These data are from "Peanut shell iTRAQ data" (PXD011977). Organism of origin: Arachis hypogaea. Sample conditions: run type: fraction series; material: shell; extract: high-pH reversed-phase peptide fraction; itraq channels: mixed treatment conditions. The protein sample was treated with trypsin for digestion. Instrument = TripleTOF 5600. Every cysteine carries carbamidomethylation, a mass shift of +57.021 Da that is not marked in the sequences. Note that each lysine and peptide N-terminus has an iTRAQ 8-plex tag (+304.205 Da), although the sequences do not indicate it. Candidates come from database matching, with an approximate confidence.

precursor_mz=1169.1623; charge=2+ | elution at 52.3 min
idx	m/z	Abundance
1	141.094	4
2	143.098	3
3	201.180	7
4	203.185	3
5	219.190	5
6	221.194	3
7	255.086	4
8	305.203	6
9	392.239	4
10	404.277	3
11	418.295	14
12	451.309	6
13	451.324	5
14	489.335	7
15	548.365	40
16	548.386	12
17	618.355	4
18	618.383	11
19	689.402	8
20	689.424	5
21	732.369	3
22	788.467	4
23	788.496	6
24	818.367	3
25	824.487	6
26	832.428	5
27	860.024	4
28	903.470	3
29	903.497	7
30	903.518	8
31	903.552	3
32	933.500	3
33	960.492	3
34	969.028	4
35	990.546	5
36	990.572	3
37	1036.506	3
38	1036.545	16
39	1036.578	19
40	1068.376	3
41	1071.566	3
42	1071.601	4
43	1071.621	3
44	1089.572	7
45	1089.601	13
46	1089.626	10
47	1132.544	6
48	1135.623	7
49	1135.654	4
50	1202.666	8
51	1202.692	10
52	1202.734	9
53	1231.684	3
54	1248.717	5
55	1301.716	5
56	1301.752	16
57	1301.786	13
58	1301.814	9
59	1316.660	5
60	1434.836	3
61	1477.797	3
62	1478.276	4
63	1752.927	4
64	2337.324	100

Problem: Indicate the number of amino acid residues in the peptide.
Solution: Its length is 16 residues.

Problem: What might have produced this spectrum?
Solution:
1) LAEAVDSVIVPDFQ[Deamidated]PK (confidence 98%)

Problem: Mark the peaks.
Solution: 451.324 is y(1); 548.365 is y(2); 824.487 is y(4); 1036.578 is y(6); 1135.623 is y(7); 1248.717 is y(8); 1434.836 is y(10); 418.295 is b(1); 489.335 is b(2); 618.383 is b(3); 689.424 is b(4); 788.496 is b(5); 903.518 is b(6); 990.546 is b(7); 1089.601 is b(8); 1202.692 is b(9); 1301.752 is b(10); 1231.684 is y(8)-NH3; 1071.601 is b(8)-H2O; 2337.324 is prec

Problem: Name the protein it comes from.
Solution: E1 ubiquitin-activating enzyme (Ahy_A07g032472, A0A445C6Y4), residues 921 to 936.

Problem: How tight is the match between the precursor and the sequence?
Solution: The deviation from the calculated m/z of 1169.1617 is +0.5 ppm.